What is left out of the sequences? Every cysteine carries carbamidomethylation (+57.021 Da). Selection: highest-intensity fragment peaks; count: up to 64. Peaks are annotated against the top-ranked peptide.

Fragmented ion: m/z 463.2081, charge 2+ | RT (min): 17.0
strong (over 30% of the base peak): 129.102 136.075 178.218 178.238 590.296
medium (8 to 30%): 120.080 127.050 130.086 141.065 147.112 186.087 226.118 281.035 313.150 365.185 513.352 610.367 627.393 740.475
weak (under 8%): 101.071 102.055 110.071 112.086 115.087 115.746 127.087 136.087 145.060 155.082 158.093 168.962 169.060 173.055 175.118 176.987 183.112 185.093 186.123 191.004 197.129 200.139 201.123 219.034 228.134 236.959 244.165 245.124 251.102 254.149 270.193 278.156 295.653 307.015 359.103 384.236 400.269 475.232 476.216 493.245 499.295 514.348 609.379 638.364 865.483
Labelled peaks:
* 147.112 = y1
* 278.156 = y2
* 365.185 = y3
* 493.245 = y4
* 590.296 = y5
* 295.653 = y5^2+
* 173.055 = b2
* 129.102 = y1-18
* 130.086 = y1-17
* 475.232 = y4-18
* 476.216 = y4-17
* 145.060 = a2
* 313.150 = internal-PQS
* 101.071 = immonium Q
* 136.075 = immonium Y
Putative peptide: GDYPQSMK (99%)
Mods: none; Precursor error: +0.6 ppm; Backbone bonds with an ion: 6 of 7

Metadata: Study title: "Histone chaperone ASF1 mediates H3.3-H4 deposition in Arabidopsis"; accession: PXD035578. Taxonomy: Arabidopsis thaliana. The study asks whether the Arabidopsis histone chaperone ASF1 works with the HIRA (H3.3) or CAF-1 (H3.1) deposition pathway. Immunoprecipitation-mass spectrometry of tagged ASF1A and ASF1B from inflorescences identified interacting proteins, alongside genetic, chromatin and transcriptomic analyses of asf1 mutants. Experimental condition: strain: Col-0; method: IP-MS, 140 min gradient, Orbitrap. Proteins were subjected to digestion with trypsin. Precursors were fragmented using HCD.